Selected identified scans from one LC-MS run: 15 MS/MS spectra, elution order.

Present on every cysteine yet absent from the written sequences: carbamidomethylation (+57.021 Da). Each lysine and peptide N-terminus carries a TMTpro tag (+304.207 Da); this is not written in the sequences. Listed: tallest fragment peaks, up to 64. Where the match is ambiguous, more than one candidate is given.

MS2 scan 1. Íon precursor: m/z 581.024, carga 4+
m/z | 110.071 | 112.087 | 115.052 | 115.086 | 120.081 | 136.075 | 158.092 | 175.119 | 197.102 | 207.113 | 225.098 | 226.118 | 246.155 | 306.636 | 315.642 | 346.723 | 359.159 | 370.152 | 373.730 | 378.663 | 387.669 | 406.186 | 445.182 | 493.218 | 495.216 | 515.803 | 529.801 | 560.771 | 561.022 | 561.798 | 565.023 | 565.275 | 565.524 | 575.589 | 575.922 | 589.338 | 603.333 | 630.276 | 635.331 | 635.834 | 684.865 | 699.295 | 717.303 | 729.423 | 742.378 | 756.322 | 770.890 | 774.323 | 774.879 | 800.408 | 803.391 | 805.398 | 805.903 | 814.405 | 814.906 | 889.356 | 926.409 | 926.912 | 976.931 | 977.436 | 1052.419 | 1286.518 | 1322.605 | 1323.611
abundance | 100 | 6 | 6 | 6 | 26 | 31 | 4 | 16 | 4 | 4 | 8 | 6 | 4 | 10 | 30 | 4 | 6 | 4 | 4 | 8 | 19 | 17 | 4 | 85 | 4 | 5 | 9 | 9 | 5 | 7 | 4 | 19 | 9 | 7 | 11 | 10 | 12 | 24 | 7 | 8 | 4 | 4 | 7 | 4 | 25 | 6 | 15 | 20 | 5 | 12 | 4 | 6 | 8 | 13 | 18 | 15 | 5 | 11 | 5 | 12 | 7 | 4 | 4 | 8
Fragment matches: Imm-H 110.07, Imm-R-NH3 112.09, Imm-F 120.08, Imm-Y 136.08, y(1)-NH3 158.09, y(1) 175.12, internal-SH-CO 197.10, internal-SH 225.10, internal-PQ 226.12, y(2) 246.16, y(5)-H2O^2+ 306.64, y(5)^2+ 315.64, y(6)^2+ 359.16, y(7)-H2O^2+ 378.66, y(7)^2+ 387.67, y(3) 406.19, y(8)^2+ 445.18, y(4) 493.22, b(7)^2+ 561.80, prec-CH4SO^4+ 565.02, y(5) 630.28, b(8)^2+ 635.33, b(8)^2+ isotope 635.83, y(6)-H2O 699.30, y(6) 717.30, y(13)^2+ 756.32, y(7) 774.32, y(8) 889.36, y(9) 1052.42, y(11) 1286.52
Peptide matches:
* TTM[Oxidation]RPQSFYDGSHSCAR, probability 99%
Modifications: oxidation on M3
Formula: C90[13C]7H150N28[15N]2O32S2
Species: Homo sapiens

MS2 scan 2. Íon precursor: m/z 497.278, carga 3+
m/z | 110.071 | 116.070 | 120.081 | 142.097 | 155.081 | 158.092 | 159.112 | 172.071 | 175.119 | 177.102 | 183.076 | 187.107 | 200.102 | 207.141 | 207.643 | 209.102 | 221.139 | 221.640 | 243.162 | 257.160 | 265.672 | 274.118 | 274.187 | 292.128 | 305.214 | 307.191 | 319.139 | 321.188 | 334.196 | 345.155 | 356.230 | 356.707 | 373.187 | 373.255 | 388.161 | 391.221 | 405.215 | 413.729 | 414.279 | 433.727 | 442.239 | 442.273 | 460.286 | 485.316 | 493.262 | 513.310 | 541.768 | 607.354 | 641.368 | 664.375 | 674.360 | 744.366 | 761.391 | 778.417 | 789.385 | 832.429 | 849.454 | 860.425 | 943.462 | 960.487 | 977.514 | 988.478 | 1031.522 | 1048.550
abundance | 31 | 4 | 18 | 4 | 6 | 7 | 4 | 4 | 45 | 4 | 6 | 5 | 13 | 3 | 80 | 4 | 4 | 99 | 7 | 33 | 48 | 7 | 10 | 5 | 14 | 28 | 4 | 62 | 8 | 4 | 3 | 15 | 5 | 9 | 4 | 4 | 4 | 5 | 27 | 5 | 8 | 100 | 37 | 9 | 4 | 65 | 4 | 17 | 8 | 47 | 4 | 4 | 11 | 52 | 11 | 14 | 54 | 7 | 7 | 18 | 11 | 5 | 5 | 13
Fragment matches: Imm-H 110.07, Imm-F 120.08, y(1)-NH3 158.09, internal-SV-CO 159.11, internal-NG 172.07, y(1) 175.12, internal-SV 187.11, internal-AQ 200.10, b(1)^2+ 221.64, b(2)^2+ 257.16, internal-GFS-H2O 274.12, y(2) 274.19, internal-GFS 292.13, cleaved tag 305.21, internal-NGF 319.14, b(3)^2+ 321.19, y(3)-NH3 356.23, b(4)^2+ 356.71, y(3) 373.26, b(5)-NH3^2+ 405.22, b(5)^2+ 413.73, a(1) 414.28, b(6)-NH3^2+ 433.73, b(6)^2+ 442.24, b(1) 442.27, y(4) 460.29, a(2) 485.32, b(2) 513.31, y(5) 607.35, b(3) 641.37, y(6) 664.38, y(7)-NH3 761.39, y(7) 778.42, y(8)-NH3 832.43, y(8) 849.45, y(9)-NH3 960.49, y(9) 977.51, y(10)-NH3 1031.52, y(10) 1048.55
Peptide matches:
* HAQANGFSVVR, probability 99%
Modifications: only the fixed ones
Formula: C59[13C]7H105N19[15N]2O18
Species: Homo sapiens

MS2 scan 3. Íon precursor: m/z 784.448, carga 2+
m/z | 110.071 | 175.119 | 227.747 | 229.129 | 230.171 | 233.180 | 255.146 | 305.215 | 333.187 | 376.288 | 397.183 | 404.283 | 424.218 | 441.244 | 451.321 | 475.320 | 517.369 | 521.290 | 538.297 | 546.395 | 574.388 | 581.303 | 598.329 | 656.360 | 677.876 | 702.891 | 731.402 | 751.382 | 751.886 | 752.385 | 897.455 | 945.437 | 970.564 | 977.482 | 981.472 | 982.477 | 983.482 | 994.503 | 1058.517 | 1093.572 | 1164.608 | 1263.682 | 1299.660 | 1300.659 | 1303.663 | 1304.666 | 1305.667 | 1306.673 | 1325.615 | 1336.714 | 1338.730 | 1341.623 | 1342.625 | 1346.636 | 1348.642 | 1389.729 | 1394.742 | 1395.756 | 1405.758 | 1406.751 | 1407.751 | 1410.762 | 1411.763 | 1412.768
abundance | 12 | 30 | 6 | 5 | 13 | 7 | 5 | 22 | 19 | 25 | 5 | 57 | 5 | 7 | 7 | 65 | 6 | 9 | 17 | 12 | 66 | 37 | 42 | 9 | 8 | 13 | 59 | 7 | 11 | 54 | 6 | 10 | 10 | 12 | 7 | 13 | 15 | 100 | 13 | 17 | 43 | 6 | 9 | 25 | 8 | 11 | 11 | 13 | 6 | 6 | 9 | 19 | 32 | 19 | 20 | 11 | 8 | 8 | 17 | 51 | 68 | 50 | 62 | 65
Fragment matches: y(1) 175.12, y(2)-NH3 229.13, cleaved tag 305.22, a(1) 376.29, internal-PNGQ 397.18, b(1) 404.28, internal-PPSAA 424.22, b(2) 475.32, a(3) 546.40, b(3) 574.39, y(6)-NH3 581.30, y(6) 598.33, y(9) 897.46, b(7) 970.56, y(10)-NH3 977.48, y(10) 994.50, y(11) 1093.57, y(12) 1164.61
Peptide matches:
* VAVPNGQPPSAAR, probability 99%
Modifications: only the fixed ones
Formula: C62[13C]7H115N19[15N]2O20
Species: Homo sapiens

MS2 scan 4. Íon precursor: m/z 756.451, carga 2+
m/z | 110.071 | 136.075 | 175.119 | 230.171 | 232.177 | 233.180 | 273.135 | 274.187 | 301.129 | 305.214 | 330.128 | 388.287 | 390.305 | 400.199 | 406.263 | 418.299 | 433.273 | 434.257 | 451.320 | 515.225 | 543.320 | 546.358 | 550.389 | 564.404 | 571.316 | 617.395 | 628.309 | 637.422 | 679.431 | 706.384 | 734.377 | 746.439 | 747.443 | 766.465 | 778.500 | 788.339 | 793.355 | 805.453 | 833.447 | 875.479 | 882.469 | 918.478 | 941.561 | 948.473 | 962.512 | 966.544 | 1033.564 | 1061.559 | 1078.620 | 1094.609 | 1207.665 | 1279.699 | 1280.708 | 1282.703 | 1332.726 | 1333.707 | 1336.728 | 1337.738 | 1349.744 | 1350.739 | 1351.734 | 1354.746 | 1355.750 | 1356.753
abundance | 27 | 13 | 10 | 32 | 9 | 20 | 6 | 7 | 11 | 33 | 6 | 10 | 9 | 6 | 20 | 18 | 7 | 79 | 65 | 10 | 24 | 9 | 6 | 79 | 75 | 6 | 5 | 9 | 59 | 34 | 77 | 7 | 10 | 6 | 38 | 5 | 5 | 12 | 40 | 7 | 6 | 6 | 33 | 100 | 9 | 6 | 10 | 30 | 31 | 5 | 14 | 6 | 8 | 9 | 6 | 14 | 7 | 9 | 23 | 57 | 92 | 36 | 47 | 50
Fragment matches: cleaved tag 305.21, a(1) 390.31, b(1) 418.30, y(1) 451.32, b(2) 546.36, y(2) 550.39, b(3) 617.40, y(3) 637.42, b(4) 746.44, prec-H2O^2+ 747.44, y(4) 766.47, b(5) 875.48, b(6) 962.51, y(6) 966.54, y(7) 1094.61
Peptide matches:
* IQAEESVK, probability 90%
Modifications: only the fixed ones
Formula: C54[13C]14H116N12[15N]4O21
Species: Homo sapiens

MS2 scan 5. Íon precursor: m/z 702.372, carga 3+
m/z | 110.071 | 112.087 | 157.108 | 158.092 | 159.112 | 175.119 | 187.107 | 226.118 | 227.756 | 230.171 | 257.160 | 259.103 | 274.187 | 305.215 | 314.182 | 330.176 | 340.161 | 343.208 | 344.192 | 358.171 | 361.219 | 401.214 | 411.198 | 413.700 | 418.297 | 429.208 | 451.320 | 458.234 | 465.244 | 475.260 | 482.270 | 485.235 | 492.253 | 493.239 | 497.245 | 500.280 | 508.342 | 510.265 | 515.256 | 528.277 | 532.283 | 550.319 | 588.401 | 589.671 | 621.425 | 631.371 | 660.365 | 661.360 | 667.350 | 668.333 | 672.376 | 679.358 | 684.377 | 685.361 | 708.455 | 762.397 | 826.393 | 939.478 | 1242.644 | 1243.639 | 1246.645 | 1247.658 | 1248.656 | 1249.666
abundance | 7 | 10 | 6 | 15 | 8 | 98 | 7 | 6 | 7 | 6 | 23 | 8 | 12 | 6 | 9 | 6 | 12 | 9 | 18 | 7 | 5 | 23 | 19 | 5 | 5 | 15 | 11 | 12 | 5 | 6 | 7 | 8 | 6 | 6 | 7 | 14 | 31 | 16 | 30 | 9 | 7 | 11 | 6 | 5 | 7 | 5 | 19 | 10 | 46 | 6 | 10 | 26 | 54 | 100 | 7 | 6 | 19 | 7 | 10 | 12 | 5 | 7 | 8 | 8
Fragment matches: cleaved tag 305.22, y(1) 451.32, y(2) 508.34, b(3) 550.32, y(3) 621.43, b(4) 679.36, y(4) 708.46, b(5)-CH4SO 762.40, b(5) 826.39, b(6) 939.48
Peptide matches:
* SSAEM[Oxidation]IENTNSLGK, probability 90%
Modifications: oxidation on M5
Formula: C75[13C]14H151N19[15N]4O32S
Species: Homo sapiens

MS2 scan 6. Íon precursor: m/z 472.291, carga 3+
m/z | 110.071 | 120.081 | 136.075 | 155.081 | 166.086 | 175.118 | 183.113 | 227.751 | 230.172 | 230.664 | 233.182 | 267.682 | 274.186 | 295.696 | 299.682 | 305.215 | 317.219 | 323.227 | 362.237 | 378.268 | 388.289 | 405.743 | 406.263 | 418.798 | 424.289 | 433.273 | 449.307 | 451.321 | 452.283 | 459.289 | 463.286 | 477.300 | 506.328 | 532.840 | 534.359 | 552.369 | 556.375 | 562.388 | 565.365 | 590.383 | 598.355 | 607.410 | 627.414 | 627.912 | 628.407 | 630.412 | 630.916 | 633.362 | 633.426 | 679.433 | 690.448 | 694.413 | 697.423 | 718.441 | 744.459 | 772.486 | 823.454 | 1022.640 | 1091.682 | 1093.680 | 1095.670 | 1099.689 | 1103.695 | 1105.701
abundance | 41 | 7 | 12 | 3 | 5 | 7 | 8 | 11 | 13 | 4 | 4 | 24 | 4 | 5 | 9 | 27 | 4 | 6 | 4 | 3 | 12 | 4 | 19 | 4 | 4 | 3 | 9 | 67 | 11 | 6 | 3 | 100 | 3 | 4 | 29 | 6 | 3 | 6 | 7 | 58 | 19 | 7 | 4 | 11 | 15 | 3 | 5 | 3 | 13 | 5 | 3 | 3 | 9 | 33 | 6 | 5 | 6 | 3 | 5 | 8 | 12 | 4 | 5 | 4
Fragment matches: y(2)-CH4SO^2+ 267.68, y(2)^2+ 299.68, cleaved tag 305.22, a(1) 378.27, b(1) 406.26, a(2) 449.31, y(1) 451.32, b(2)-H2O 459.29, b(2) 477.30, y(2)-CH4SO 534.36, a(3) 562.39, b(3) 590.38, y(2) 598.36, y(3)-CH4SO 633.43, a(4) 690.45, y(3) 697.42, b(4) 718.44
Peptide matches:
* TALQVM[Oxidation]K, probability 99%
Modifications: oxidation on M6
Formula: C50[13C]14H113N11[15N]4O17S
Species: Homo sapiens

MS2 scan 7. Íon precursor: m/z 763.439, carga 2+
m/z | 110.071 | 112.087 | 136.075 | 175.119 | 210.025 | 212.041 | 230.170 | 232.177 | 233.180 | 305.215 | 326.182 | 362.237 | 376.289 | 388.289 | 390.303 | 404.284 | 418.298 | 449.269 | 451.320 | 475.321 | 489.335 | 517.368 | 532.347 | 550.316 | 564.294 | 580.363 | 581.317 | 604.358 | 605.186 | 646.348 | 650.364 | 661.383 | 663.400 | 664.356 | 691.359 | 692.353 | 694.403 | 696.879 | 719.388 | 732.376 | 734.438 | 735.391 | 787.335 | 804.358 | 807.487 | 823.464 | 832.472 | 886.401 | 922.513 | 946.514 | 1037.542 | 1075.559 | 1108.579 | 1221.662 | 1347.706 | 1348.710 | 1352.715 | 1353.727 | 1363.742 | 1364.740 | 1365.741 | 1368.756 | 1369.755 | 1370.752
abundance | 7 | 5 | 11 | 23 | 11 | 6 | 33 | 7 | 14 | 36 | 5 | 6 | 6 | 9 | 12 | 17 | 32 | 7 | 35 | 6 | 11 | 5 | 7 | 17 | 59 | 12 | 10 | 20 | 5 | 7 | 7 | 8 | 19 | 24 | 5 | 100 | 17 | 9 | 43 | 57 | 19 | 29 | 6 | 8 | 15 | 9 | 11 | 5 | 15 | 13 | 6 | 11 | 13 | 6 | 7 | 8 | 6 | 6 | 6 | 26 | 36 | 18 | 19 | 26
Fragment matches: cleaved tag 305.22, a(1) 390.30, b(1) 418.30, y(1) 451.32, b(2) 489.34, y(2) 580.36, b(3) 604.36, y(3) 694.40, b(4) 719.39, y(4) 807.49, b(5) 832.47, y(5) 922.51, b(6) 946.51, y(6) 1037.54, b(7) 1075.56, y(7) 1108.58
Peptide matches:
* LADDLNEK, probability 99%
Modifications: only the fixed ones
Formula: C54[13C]14H114N12[15N]4O22

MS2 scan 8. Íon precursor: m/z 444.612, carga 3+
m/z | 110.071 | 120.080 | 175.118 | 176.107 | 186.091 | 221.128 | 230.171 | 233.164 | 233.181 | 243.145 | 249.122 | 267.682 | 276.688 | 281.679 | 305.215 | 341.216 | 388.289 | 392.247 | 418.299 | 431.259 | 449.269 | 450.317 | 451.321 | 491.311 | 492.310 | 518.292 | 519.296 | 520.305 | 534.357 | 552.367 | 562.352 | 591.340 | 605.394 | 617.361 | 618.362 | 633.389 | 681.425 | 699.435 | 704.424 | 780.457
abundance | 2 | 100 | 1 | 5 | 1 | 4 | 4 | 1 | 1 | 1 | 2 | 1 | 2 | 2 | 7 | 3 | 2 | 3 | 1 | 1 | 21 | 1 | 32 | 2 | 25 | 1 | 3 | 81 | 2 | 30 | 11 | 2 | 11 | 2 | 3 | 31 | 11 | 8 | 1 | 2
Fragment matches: Imm-F 120.08, internal-FT-CO 221.13, internal-FT 249.12, y(2)-H2O^2+ 267.68, y(2)^2+ 276.69, cleaved tag 305.22, y(3)-H2O^2+ 341.22, b(1) 392.25, b(2)-H2O 431.26, b(2) 449.27, y(1) 451.32, a(3) 492.31, b(3) 520.31, y(2)-H2O 534.36, y(2) 552.37, a(4) 605.39, b(4) 633.39, y(3)-H2O 681.43, y(3) 699.44, b(5) 780.46
Peptide matches:
* SGAIFTK, probability 99%
Modifications: only the fixed ones
Formula: C49[13C]14H104N10[15N]4O16
Species: Homo sapiens

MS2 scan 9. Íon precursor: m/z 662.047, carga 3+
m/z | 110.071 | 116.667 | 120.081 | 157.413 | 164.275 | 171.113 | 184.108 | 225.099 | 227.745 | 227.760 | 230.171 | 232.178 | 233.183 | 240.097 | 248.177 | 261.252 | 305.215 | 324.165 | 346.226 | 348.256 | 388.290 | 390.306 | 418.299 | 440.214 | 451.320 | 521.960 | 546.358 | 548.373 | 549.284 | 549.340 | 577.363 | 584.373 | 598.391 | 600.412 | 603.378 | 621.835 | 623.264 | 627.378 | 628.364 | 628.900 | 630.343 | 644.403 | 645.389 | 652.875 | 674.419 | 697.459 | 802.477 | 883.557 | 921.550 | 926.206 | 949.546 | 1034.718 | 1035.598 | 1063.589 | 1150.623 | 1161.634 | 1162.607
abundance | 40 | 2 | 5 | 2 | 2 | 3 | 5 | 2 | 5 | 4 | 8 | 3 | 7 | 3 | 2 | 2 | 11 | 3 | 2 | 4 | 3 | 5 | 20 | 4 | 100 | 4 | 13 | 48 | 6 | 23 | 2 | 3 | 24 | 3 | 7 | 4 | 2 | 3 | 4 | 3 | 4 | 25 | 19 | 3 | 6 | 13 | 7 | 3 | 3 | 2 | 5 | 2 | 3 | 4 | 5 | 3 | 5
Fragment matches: Imm-H 110.07, Imm-F 120.08, internal-SH 225.10, cleaved tag 305.22, internal-SHV 324.17, a(1) 390.31, b(1) 418.30, y(1) 451.32, b(2) 546.36, y(2) 598.39, b(3) 674.42, y(3) 697.46, b(4) 802.48, y(5) 921.55, b(5) 949.55, y(6) 1035.60, b(6) 1063.59, b(7) 1150.62
Peptide matches:
* LQQQFNSHVFK, probability 99%
Modifications: only the fixed ones
Formula: C79[13C]14H144N20[15N]4O23
Species: Homo sapiens

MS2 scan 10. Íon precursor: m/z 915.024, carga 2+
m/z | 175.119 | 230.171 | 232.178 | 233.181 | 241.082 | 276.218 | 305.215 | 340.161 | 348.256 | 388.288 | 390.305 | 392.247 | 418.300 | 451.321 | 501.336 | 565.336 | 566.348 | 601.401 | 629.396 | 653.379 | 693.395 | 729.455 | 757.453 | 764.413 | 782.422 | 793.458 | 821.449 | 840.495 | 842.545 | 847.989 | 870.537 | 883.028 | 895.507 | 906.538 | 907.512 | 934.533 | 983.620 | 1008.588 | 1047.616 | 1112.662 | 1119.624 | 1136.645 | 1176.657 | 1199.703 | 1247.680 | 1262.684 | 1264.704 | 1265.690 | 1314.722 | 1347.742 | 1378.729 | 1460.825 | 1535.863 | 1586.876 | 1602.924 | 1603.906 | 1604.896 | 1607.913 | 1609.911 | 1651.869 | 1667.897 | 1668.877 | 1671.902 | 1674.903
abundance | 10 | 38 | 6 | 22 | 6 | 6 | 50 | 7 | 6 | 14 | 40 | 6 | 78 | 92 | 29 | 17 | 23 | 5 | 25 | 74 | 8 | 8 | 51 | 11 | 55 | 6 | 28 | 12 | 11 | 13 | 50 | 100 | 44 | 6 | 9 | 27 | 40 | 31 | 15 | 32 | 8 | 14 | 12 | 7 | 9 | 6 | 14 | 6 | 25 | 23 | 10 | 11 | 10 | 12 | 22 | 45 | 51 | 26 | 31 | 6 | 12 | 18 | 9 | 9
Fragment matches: cleaved tag 305.22, a(1) 390.31, b(1) 418.30, y(1) 451.32, b(2)-CH4SO 501.34, b(2) 565.34, y(2) 566.35, b(3)-CH4SO 629.40, y(3) 653.38, b(3) 693.40, b(4)-CH4SO 757.45, y(4)-H2O 764.41, y(4) 782.42, a(4) 793.46, b(4) 821.45, b(5)-CH4SO 870.54, y(5) 895.51, a(5) 906.54, b(5) 934.53, b(6)-CH4SO 983.62, y(6) 1008.59, b(6) 1047.62, b(7)-CH4SO 1112.66, y(7)-NH3 1119.62, y(7) 1136.65, b(7) 1176.66, b(8)-CH4SO 1199.70, y(8)-NH3 1247.68, y(8) 1264.70, b(9)-CH4SO 1314.72, y(9)-CH4SO 1347.74, b(9) 1378.73
Peptide matches:
* LM[Oxidation]QQLLESDK, probability 99%
Modifications: oxidation on M2
Formula: C67[13C]14H139N15[15N]4O25S
Species: Homo sapiens

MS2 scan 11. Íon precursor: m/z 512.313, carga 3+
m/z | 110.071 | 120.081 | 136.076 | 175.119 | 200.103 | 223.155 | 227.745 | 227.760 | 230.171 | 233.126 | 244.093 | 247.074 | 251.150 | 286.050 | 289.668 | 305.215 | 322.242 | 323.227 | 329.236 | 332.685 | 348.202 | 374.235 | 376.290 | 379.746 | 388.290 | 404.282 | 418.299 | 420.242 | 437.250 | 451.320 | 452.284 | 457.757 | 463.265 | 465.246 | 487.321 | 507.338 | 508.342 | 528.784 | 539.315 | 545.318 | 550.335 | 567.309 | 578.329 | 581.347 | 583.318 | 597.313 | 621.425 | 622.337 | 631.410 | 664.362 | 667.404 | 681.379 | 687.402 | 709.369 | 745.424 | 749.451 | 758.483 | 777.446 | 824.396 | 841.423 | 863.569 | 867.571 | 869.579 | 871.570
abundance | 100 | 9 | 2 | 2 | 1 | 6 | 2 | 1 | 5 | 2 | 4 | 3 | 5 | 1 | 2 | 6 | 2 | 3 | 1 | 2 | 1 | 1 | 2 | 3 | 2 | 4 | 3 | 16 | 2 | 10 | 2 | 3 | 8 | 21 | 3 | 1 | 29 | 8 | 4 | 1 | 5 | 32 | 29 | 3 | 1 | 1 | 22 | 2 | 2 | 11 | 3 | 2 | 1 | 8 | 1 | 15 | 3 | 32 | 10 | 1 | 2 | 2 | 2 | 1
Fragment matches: Imm-H 110.07, Imm-F 120.08, internal-LH-CO 223.16, internal-LH 251.15, cleaved tag 305.22, internal-PLH 348.20, y(4)^2+ 379.75, b(1) 420.24, y(1) 451.32, b(5)^2+ 457.76, y(2) 508.34, a(2) 539.32, b(2) 567.31, y(3) 621.43, b(3) 664.36, a(4) 749.45, y(4) 758.48, b(4) 777.45, y(5) 871.57
Peptide matches:
* DFPLHLGK, probability 99%
Modifications: only the fixed ones
Formula: C60[13C]14H117N13[15N]4O17
Species: Homo sapiens

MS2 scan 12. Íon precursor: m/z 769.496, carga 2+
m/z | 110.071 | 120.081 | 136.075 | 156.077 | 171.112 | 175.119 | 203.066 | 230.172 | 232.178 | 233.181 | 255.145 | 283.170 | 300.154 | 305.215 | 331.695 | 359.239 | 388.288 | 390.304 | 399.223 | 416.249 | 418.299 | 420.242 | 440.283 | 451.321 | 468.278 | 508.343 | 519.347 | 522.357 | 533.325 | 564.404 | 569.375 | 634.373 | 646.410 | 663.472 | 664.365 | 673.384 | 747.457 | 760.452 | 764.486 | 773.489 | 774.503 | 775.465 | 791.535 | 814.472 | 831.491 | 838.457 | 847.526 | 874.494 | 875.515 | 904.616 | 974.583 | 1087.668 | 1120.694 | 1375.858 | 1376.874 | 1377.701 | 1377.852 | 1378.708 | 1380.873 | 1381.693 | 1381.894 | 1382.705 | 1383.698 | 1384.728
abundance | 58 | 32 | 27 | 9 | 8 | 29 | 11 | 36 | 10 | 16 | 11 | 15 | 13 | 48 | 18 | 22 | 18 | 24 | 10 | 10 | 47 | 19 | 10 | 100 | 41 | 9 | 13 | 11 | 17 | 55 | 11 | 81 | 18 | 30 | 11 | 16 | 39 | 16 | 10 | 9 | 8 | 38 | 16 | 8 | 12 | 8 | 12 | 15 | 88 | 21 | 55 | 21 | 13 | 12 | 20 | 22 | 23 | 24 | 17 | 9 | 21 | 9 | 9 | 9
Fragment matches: cleaved tag 305.22, a(1) 390.30, b(1) 418.30, y(1) 451.32, b(2) 519.35, y(2) 564.40, b(3) 634.37, y(3) 663.47, b(4) 747.46, y(4)-NH3 774.50, y(4) 791.54, a(5) 847.53, b(5) 875.52, y(5) 904.62, b(6) 974.58, b(7) 1087.67, y(7) 1120.69
Peptide matches:
* LTDLQVIK, probability 99%
Modifications: only the fixed ones
Formula: C58[13C]14H126N12[15N]4O19
Species: Homo sapiens

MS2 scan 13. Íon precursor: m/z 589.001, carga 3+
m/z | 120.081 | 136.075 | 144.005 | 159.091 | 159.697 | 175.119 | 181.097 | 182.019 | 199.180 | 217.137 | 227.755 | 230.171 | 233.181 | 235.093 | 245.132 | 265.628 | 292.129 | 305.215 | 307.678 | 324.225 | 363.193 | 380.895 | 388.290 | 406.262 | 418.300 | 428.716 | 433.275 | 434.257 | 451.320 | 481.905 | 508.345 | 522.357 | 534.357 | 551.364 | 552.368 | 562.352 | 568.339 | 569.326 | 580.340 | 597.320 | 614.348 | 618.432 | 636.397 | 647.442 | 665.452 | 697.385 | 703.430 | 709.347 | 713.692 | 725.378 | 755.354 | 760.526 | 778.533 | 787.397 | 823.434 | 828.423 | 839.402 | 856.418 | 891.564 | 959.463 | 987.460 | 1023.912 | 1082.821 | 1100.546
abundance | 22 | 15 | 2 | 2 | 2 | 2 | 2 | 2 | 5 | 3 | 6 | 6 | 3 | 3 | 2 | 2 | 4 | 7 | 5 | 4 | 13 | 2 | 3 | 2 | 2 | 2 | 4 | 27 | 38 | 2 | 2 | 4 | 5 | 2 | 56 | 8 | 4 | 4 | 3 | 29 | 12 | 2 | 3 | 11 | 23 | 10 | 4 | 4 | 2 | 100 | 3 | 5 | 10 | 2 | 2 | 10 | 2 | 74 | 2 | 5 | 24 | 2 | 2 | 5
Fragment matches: Imm-Y 136.08, internal-ML-CO 217.14, internal-ML 245.13, internal-YQ 292.13, cleaved tag 305.22, y(3)-H2O^2+ 324.23, a(1) 406.26, b(1) 434.26, y(1) 451.32, y(2)-H2O 534.36, y(2) 552.37, a(2) 569.33, b(2) 597.32, y(3)-H2O 647.44, y(3) 665.45, a(3) 697.39, b(3) 725.38, y(4)-H2O 760.53, y(4) 778.53, a(4) 828.42, b(4) 856.42, y(5)-H2O 891.56, a(5) 959.46, b(5) 987.46, b(6) 1100.55
Peptide matches:
* EYQMMLLTK, probability 99%
Modifications: only the fixed ones
Formula: C67[13C]14H135N13[15N]4O21S2
Species: Homo sapiens

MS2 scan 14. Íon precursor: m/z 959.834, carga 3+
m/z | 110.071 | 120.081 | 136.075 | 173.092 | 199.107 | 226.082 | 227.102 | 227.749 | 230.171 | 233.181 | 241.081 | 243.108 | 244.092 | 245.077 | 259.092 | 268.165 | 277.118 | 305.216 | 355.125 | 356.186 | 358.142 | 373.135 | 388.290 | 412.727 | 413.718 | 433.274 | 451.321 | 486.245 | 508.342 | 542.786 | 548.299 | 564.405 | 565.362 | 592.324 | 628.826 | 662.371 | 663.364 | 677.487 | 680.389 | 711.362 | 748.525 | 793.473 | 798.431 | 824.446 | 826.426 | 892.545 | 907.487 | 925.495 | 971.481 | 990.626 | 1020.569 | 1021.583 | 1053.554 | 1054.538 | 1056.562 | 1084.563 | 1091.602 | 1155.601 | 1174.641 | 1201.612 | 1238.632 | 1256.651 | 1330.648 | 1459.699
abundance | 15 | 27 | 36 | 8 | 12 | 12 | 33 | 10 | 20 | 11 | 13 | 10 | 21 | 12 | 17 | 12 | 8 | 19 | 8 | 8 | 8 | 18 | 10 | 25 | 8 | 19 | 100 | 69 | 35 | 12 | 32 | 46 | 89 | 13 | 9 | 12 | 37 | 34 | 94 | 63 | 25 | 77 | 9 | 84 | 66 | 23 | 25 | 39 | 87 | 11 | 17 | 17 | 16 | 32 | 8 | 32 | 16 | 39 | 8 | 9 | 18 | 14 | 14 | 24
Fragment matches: Imm-Y 136.08, internal-AT 173.09, internal-EN-H2O 226.08, internal-EE-H2O 241.08, internal-EN 244.09, internal-DE 245.08, internal-EE 259.09, cleaved tag 305.22, internal-ENE-H2O 355.13, internal-ENE 373.14, b(1) 433.27, y(1) 451.32, y(2) 508.34, b(2) 548.30, y(3) 565.36, y(4)-NH3 663.36, y(4) 680.39, b(3) 711.36, y(5) 793.47, b(4) 824.45, y(6) 892.55, b(5)-CH4SO 907.49, b(5) 971.48, b(6)-CH4SO 1020.57, y(7) 1021.58, b(6) 1084.56, b(7)-CH4SO 1091.60, b(7) 1155.60, b(8)-H2O 1238.63, b(8) 1256.65
Peptide matches:
* QDYLM[Oxidation]LATLDENEEVIDGGK, probability 90%
Modifications: oxidation on M5
Formula: C112[13C]14H203N25[15N]4O44S
Species: Homo sapiens

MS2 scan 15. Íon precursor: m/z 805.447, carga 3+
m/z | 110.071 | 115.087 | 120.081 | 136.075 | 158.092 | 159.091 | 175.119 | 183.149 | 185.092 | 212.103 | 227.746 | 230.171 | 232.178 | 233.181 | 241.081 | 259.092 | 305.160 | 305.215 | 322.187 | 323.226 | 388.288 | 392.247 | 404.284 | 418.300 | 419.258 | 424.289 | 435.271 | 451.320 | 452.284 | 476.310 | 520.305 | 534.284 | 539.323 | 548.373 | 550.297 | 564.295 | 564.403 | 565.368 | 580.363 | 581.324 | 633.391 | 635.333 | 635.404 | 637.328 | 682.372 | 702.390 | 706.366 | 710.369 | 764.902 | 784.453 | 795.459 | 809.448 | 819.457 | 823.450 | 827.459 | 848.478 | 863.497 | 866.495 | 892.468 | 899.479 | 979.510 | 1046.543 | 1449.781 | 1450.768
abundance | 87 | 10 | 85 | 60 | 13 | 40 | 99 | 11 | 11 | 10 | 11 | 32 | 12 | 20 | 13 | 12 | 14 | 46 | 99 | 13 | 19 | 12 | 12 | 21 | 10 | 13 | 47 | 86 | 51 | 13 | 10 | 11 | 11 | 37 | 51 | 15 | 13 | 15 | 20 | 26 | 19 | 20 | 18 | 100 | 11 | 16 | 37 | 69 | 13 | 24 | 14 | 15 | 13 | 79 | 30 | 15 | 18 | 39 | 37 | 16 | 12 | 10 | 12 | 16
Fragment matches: Imm-F 120.08, cleaved tag 305.22, y(1) 451.32, b(3) 520.31, y(2) 548.37, b(4) 633.39, y(3) 635.40, b(6) 848.48, y(5) 863.50
Peptide matches:
* GSALSQLSFEVGAPMSPK, probability 90%
Modifications: only the fixed ones
Formula: C95[13C]14H178N22[15N]4O32S
Species: Homo sapiens

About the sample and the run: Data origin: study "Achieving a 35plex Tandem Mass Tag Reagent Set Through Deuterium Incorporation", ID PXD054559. The sample analysed here came from Homo sapiens. Experimental condition: material: cells. The sample was digested using trypsin. The peptide ions were fragmented by HCD.